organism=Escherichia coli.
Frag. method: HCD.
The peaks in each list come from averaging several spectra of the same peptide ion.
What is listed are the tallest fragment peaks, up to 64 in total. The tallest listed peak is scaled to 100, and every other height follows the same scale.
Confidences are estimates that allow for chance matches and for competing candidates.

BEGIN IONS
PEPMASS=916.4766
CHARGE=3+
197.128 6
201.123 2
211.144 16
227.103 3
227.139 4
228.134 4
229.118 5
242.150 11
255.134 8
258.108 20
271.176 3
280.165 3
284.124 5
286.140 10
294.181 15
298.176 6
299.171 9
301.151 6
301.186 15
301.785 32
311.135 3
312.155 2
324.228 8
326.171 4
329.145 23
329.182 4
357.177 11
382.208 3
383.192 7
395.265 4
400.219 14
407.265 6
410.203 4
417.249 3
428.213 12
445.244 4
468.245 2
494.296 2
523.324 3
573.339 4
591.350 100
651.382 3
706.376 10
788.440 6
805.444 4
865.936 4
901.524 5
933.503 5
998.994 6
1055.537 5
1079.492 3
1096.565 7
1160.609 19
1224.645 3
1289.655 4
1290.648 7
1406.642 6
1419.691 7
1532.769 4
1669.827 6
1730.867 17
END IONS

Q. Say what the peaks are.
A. y2 +FK = 294.181 | y3 +L = 407.265 | y4 +S = 494.296 | y5 +P = 591.350 | y6 +D = 706.376 | y7 +V = 805.444 | y8 +Q = 933.503 | y9 +Y = 1096.565 | y11 +GH = 1290.648 | y12 +E = 1419.691 | y13 +I = 1532.769 | y14 +H = 1669.827 | y17^2 +AQQ = 998.994 | y18^2 +L = 1055.537 | y20^2 +PL = 1160.609 | b3 +VAA = 242.150 | b4 +G = 299.171 | b5 +E = 428.213 | y5-H2O = 573.339 | b5-H2O = 410.203 | a4 = 271.176 | a5 = 400.219 | internal-SL = 201.123 | internal-PL = 211.144 | internal-EP = 227.103 | internal-QV = 228.134 | internal-AGE = 258.108 | internal-PSL-H2O = 280.165 | internal-GEP = 284.124 | internal-PSL = 298.176 | internal-VDP = 312.155 | internal-PLL = 324.228 | internal-AAGE = 329.145 | internal-PLLA = 395.265 | internal-PSLF = 445.244 | internal-PLLAQ = 523.324 | internal-PLLAQQ = 651.382

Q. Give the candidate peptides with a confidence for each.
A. VAAGEPLLAQQHIEGHYQVDPSLFK
ID confidence: 0.99

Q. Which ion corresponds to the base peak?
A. For m/z 591.350, the assignment is y5: the last 5 residues (PSLFK), charge 1+.